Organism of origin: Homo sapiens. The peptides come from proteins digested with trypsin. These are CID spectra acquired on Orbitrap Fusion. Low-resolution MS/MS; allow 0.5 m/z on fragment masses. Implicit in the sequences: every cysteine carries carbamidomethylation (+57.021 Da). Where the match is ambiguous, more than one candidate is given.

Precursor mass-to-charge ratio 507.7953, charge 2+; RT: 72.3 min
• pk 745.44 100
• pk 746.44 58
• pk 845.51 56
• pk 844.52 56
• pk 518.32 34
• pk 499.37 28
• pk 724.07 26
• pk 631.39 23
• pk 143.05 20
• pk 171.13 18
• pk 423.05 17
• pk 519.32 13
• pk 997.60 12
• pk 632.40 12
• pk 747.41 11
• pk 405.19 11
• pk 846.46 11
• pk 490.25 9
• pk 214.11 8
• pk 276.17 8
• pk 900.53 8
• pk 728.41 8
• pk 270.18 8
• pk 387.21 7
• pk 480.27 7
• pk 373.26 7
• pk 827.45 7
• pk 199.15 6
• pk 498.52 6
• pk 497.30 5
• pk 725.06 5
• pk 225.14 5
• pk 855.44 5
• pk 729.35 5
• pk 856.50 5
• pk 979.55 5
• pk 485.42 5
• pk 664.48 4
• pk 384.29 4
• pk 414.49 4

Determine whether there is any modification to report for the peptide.
None.

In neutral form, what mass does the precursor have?
The calculation (m/z − 1.00728) × 2 returns 1013.576 Da.

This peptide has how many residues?
9 amino acid residues.

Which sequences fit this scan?
GLVNIIEEK (99%)

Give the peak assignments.
a2 at 143.05, b2 at 171.13, b3 at 270.18, y2 at 276.17, y6 2+ at 373.26, b4 at 384.29, y3-H2O at 387.21, y3 at 405.19, y7 2+ at 423.05, b5-NH3 at 480.27, b5 at 497.30, y4 at 518.32, y4 isotope at 519.32, y5 at 631.39, y5 isotope at 632.40, y6-NH3 at 728.41, y6 at 745.44, y6 isotope at 746.44, y7-NH3 at 827.45, y7 at 844.52

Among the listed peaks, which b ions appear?
b2, b3, b4 and b5.

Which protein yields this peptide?
U2 snRNP-associated SURP motif-containing protein (U2SURP, O15042), residues 677 to 685.

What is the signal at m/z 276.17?
The signal at m/z 276.17 is annotated y2: the last 2 residues (EK), charge 1+.

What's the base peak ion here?
m/z 745.44 = y6; the last 6 residues (NIIEEK), charge 1+.